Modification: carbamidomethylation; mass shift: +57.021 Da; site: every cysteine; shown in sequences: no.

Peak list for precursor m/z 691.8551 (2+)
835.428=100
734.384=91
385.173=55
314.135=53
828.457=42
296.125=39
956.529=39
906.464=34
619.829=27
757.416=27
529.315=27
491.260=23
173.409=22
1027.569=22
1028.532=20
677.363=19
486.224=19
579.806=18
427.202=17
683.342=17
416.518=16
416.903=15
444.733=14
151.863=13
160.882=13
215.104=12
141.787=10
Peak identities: 529.315 = y5; 757.416 = y7; 828.457 = y8; 956.529 = y9; 1027.569 = y10; 619.829 = y12 2+; 427.202 = b5; 683.342 = prec-NH3 2+
Top candidate: SGPNAQAEVGPVTR [0.90]
Calculated monoisotopic mass: 1381.6950 Da
Precursor mass error: +0.5 ppm
Explained intensity: 27%
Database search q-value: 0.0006
Source protein: Leucine-binding protein domain-containing protein (FEAC_21700, A0A0D8FSZ8)
Species: Ferrimicrobium acidiphilum
Precursor neutral mass: 1381.696 Da
Specificity: one end was not made by the enzyme
Order not fixed by the main ion series: S1-G2, P3-N4, E8-V9, G10-R14

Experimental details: Taxon: Ferrimicrobium acidiphilum DSM 19497. The sample: strain: DSM 19497; material: cells. Cleavage enzyme: trypsin. Spectra from Orbitrap Fusion, fragmentation method HCD.